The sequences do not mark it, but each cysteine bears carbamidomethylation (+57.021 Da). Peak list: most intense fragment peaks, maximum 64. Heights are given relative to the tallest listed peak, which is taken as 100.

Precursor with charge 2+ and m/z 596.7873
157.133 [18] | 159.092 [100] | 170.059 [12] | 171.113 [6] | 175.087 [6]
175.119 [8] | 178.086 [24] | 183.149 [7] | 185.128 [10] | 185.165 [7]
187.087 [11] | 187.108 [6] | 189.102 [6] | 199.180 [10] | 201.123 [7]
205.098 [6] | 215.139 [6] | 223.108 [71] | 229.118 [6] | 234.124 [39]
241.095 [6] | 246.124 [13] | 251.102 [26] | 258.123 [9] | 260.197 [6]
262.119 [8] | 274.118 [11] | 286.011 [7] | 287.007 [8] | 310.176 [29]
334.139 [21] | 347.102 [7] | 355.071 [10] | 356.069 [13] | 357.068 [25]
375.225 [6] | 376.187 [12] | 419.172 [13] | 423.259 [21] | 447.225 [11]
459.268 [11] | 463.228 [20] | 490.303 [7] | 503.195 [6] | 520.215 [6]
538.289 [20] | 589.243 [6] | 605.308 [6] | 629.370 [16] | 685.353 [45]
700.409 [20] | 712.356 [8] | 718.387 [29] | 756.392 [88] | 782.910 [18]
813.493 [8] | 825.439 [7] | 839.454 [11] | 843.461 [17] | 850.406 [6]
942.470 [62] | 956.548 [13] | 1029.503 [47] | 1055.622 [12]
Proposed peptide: YSWAFDLYK (secure)
Modified residues: none
Intensity explained: 57%
Bond coverage: 7 of 8
Observed mass: 1191.560 Da
Labelled peaks: 159.092 is imm(W), 201.123 is int. DL-CO, 223.108 is a2, 229.118 is int. DL, 246.124 is int. SW-CO, 251.102 is b2, 258.123 is int. WA, 274.118 is int. SW, 310.176 is y2, 334.139 is int. AFD, 376.187 is int. FDL, 419.172 is b3-H2O, 423.259 is y3, 447.225 is int. AFDL, 463.228 is y7-NH3(2+), 520.215 is int. WAFD, 538.289 is y4, 685.353 is y5, 756.392 is y6, 942.470 is y7, 1029.503 is y8

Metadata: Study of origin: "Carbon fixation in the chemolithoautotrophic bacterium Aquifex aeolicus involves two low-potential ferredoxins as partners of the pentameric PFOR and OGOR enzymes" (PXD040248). The origin of the sample is Aquifex aeolicus. Peptides were produced with trypsin as the protease. Peptides were fragmented with HCD and the spectra were recorded on Q Exactive.